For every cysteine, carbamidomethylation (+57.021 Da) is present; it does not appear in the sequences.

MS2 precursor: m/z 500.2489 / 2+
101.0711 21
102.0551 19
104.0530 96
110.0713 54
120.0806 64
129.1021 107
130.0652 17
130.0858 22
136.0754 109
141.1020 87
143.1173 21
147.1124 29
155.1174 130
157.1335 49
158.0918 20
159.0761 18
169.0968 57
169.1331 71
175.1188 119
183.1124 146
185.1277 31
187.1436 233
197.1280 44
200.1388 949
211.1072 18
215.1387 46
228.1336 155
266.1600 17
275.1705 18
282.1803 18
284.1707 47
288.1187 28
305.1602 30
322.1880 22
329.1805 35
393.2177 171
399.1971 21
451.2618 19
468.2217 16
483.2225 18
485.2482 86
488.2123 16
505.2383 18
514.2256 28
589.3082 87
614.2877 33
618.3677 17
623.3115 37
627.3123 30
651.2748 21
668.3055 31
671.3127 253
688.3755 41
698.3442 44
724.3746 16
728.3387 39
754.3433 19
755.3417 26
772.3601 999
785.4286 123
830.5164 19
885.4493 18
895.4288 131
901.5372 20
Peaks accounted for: imm. E at 102.06; imm. F at 120.08; imm. Y at 136.08; y_1-NH3 at 158.09; int(TG) at 159.08; y_1 at 175.12; int(IT-CO) at 187.14; int(IT-H2O) at 197.13; a_2 at 200.14; b_2-NH3 at 211.11; int(IT) at 215.14; b_2 at 228.13; int(TGE) at 288.12; y_2-NH3 at 305.16; y_2 at 322.19; b_3 at 329.18; y_3-NH3 at 468.22; y_3 at 485.25; y_4 at 614.29; y_5 at 671.31; y_6-H2O at 754.34; y_6-NH3 at 755.34; y_6 at 772.36; y_7 at 885.45
Assignment: NITGEYFR
P(correct): 0.99
Elemental formula: C45H66N12O14
Theoretical neutral mass: 998.4821 Da
Bonds covered: 7 of 7
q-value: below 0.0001

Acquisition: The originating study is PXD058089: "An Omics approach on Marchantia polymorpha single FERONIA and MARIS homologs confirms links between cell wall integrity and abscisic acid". The specimen is from Marchantia polymorpha. Cleavage enzyme: trypsin. Mass spectrometer Q Exactive Plus, fragmentation HCD.